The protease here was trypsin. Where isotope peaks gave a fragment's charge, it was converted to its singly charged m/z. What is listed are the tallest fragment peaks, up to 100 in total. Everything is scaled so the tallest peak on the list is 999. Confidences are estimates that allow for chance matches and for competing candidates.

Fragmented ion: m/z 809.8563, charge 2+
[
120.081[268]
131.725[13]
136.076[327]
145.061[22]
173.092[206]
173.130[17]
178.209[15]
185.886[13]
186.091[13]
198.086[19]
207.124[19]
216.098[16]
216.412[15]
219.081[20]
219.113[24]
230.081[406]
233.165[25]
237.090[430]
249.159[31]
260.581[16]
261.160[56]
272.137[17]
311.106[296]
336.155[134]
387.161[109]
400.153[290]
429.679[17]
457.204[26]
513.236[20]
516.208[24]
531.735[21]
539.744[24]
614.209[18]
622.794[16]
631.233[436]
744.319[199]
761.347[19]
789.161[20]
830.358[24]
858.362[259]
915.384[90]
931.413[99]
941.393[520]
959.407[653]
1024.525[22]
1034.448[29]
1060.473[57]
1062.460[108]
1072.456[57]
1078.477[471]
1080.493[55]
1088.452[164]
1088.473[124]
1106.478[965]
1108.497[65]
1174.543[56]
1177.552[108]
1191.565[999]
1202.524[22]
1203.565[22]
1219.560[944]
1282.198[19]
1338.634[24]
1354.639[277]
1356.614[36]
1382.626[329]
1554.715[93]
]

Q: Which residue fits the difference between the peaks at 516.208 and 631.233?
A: Between the peaks lies a gap of 115.025, matching aspartate (D), for which the residue mass is 115.027.

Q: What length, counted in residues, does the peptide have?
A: Residues: 13.

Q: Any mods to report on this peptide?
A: Yes, it carries oxidation on M12.

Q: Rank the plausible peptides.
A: RDDEDINTFIYM(+15.99)A
Estimated probability: 99%

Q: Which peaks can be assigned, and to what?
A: 237.09 y(2), 400.15 y(3), 513.24 y(4), 761.35 y(6), 272.14 b(2), 387.16 b(3), 516.21 b(4), 631.23 b(5), 744.32 b(6), 858.36 b(7), 429.68 b(7)++, 959.41 b(8), 1106.48 b(9), 1219.56 b(10), 1382.63 b(11), 173.09 y(2)-CH4SO, 219.08 y(2)-H2O, 336.16 y(3)-CH4SO, 614.21 b(5)-NH3, 941.39 b(8)-H2O, 1088.47 b(9)-H2O, 1202.52 b(10)-NH3, 931.41 a(8), 1078.48 a(9), 1191.57 a(10), 198.09 int. NT-H2O, 216.10 int. NT, 233.17 int. FI-CO, 261.16 int. FI, 311.11 int. YM(+15.99), 120.08 imm(F), 136.08 imm(Y)

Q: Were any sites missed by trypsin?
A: 1 found, after R1.

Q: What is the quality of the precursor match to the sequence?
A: From the calculated m/z, 809.8563, an error of 0.0 ppm follows.

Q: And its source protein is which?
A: Cullin-5 (SFRICE_001665, A0A2H1VHL8, Spodoptera frugiperda), residues 772 to 784; the same sequence is also encoded elsewhere (other genes: 2).

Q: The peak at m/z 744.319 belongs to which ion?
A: m/z 744.319, ion b(6), the first 6 residues (RDDEDI), charge 1+.